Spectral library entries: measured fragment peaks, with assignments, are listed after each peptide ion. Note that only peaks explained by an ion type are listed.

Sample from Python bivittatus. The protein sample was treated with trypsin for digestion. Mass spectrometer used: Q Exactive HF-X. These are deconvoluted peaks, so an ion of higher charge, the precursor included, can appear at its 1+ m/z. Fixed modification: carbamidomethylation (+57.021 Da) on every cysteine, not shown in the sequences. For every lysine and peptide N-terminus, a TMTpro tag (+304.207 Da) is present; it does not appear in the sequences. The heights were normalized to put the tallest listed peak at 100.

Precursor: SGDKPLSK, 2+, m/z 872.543
305.214 / 4% <intact tag>,
392.246 / 2% <b1>,
451.320 / 4% <y1>,
538.352 / 4% <y2>,
564.295 / 10% <b3>,
748.489 / 12% <y4>,
968.603 / 2% <a4>,
996.597 / 9% <b4>,
1180.791 / 16% <y5>,
1206.735 / 4% <b6>,
1293.766 / 2% <b7>,
1352.842 / 3% <y7>,
1744.078 / 100% <precursor>
Confidence: near certain

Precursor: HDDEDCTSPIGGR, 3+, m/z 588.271
110.072 / 8% <imm(H)>,
158.092 / 5% <y1-NH3>,
175.119 / 12% <y1>,
221.640 / 22% <b1^2>,
272.135 / 5% <y3-NH3>,
289.162 / 22% <y3>,
305.214 / 5% <intact tag>,
327.662 / 3% <b3-H2O^2>,
402.246 / 13% <y4>,
414.278 / 10% <a1>,
442.273 / 18% <b1>,
482.272 / 9% <y5-NH3>,
499.299 / 92% <y5>,
557.300 / 31% <b2>,
586.331 / 49% <y6>,
672.327 / 89% <b3>,
687.379 / 40% <y7>,
773.374 / 13% <a4>,
801.370 / 34% <b4>,
847.409 / 24% <y8>,
898.386 / 16% <b5-H2O>,
916.397 / 100% <b5>,
962.436 / 16% <y9>,
1076.428 / 10% <b6>,
1091.479 / 5% <y10>
Confidence: near certain